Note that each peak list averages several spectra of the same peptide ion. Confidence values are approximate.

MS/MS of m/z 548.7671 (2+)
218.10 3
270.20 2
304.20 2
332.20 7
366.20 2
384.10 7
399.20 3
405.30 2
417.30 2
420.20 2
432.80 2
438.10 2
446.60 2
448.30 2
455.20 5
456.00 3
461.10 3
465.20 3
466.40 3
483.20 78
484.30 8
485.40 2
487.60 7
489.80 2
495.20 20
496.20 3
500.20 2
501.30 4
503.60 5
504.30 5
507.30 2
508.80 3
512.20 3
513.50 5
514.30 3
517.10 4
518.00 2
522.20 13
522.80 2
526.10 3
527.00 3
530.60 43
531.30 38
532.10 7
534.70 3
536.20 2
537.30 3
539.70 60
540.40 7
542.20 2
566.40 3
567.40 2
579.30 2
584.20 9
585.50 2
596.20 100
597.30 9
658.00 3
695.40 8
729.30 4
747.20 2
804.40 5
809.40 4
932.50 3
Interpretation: EGTNVTYNAK [99%]
Modifications: none | Molecular formula: C46H73N13O18 | Calculated mass: 1095.5197 Da | Bond coverage: 6 of 9 | Protein: DnaJ homolog 1, mitochondrial (mdj1, P87239) | Species: Schizosaccharomyces pombe | Stretches of unproven order: E1-T3, A9-K10
Peak assignments: y2 (218.10) | y3 (332.20) | y4 (495.20) | y5 (596.20) | y6 (695.40) | y7 (809.40) | b5 (501.30) | b4-H2O (384.10) | b5-H2O (483.20) | b6-H2O (584.20) | b9-H2O (932.50) | precursor-H2O(2+) (539.70) | b5-H2O isotope (484.30) | y4 isotope (496.20) | y5 isotope (597.30)

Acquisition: The origin of the sample is Schizosaccharomyces pombe. Fragmented using CID. Fragment masses are of low resolution, good to about 0.5 m/z.